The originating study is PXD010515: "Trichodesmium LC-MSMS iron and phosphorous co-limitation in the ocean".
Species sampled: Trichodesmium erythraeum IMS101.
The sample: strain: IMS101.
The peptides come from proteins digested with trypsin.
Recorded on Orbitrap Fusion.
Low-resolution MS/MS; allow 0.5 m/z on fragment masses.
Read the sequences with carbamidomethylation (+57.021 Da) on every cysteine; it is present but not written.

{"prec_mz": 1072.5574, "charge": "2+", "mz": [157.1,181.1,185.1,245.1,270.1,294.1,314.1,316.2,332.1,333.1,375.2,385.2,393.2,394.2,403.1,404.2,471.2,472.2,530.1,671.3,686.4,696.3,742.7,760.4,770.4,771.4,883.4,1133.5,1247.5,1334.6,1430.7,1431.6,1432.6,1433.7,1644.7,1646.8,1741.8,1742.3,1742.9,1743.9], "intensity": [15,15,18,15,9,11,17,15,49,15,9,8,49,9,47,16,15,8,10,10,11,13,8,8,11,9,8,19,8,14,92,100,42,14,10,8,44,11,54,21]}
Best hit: SPFAPTLPSLSYLVYDFAR
Certainty: 0.99
PTMs: none
Elemental formula: C103H150N22O28
Theoretical neutral mass: 2143.0990 Da
Cleavages seen: 10 of 18
From protein: Phosphate transport system permease protein PstA (Tery_3539, Q10YP8)
Precursor neutral mass: 2143.100 Da
Order taken from the database: S1-P2, T6-L7, P8-L10, S11-Y12, Y15-D16, F17-R19
Assigned peaks:
157.1  y1-H2O or a2
185.1  b2
314.1  b3-H2O
332.1  b3
375.2  y3-H2O or a4
385.2  b4-H2O
393.2  y3
394.2  y3 isotope
403.1  b4
404.2  b4 isotope
671.3  y5
686.4  a7
696.3  b7-H2O
770.4  y6
883.4  y7
1133.5  y9
1430.7  y12
1431.6  y12 isotope
1644.7  y14
1741.8  y15